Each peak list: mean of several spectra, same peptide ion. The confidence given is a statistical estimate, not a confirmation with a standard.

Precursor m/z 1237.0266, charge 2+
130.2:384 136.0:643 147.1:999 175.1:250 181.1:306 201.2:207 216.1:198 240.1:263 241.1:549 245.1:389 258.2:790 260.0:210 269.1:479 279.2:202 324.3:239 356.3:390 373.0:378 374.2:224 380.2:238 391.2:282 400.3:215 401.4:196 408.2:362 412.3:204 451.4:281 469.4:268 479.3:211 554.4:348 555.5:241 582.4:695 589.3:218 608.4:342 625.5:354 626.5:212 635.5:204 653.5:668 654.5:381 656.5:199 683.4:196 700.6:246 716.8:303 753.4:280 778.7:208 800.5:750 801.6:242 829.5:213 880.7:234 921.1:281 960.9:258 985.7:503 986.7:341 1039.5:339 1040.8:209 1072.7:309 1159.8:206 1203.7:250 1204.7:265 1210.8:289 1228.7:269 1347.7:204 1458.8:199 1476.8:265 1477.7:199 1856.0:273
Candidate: HMSLLAFGQSSSTEDEQAYDEQ 99%
PTMs: none | Formula: C103H153N27O42S | Matched intensity: 50% | Backbone bonds with an ion: 16 of 21 | Residues whose order the peaks leave open: H1-M2, G8-Q9, S12-T13, D15-E16, D20-E21
Explained peaks:
136.0,imm Y
147.1,y1
241.1,a2
269.1,b2
356.3,b3
391.2,y3
451.4,b4-H2O
469.4,b4
554.4,y4
582.4,b5
608.4,y5-NH3
625.5,y5
635.5,b6-H2O
653.5,b6
753.4,y6
800.5,b7
801.6,b7 isotope
829.5,a8
985.7,b9
986.7,b9 isotope
1072.7,b10
1159.8,b11
1347.7,b13
1458.8,b14-H2O
1476.8,b14
1477.7,b14 isotope

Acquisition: The sample was obtained from Zea mays. The method of fragmentation was HCD. Fragments were measured at unit resolution, so match them within 0.5 m/z.